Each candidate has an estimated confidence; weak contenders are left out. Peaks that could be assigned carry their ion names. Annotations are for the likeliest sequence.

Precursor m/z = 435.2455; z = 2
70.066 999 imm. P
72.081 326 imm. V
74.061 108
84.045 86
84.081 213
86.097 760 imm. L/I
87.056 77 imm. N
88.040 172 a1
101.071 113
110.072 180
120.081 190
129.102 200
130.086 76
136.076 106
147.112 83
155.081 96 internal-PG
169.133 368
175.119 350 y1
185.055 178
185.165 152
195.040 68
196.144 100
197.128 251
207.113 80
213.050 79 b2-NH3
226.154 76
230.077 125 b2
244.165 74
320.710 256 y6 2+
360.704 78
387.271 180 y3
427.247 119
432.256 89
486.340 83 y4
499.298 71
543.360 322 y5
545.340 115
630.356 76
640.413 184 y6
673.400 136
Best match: DNPGVLVR (confident, 99%)
Monoisotopic mass: 868.4767 Da
Cleavages seen: 5 of 7
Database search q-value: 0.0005
Species: Dicentrarchus labrax
Neutral mass: 868.476 Da

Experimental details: The sample under study is from Dicentrarchus labrax. The sample: material: liver; time: 85 days of feeding. Proteins were cut into peptides with trypsin. Acquisition instrument: Q Exactive.